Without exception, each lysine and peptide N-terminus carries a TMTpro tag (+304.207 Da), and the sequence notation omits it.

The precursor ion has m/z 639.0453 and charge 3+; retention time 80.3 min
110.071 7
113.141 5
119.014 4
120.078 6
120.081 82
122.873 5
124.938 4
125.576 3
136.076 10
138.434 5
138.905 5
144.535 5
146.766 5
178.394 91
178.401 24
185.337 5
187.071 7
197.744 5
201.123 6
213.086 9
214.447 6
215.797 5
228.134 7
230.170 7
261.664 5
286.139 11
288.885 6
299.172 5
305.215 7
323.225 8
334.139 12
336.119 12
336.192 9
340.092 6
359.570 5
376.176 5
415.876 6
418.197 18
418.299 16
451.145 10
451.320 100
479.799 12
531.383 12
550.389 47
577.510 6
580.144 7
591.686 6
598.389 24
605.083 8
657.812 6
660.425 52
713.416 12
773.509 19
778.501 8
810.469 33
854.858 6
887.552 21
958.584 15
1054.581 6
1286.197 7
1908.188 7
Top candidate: LLEINAFPDFK
Assignment confidence: confident, 99%
Close rivals: none
PTMs: only the fixed ones | Theoretical neutral mass: 1914.1112 Da | Matched intensity: 48% | Backbone bonds with an ion: 10 of 10 | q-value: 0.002 | From protein: Probable tubulin--tyrosine ligase PBY1 (PBY1, P38254) | Position in protein: 691-701 | Species: Saccharomyces cerevisiae | Precursor neutral mass: 1914.114 Da
Fragment annotation:
120.081 → Imm-F
213.086 → int. PD
228.134 → int. IN
299.172 → int. INA
305.215 → tag ion
418.299 → b_1
451.320 → y_1
531.383 → b_2
598.389 → y_2
660.425 → b_3
713.416 → y_3
773.509 → b_4
810.469 → y_4
887.552 → b_5
958.584 → b_6

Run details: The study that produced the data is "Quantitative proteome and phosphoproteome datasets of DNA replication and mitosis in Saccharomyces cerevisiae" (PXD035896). Biological source: Saccharomyces cerevisiae. Experimental condition: strain: W303; material: cells; genotype: wild type; medium: YEPD (yeast extract, peptone, glucose); method: TMT isobaric labelling. The proteins were cleaved with trypsin. Fragmentation used: HCD.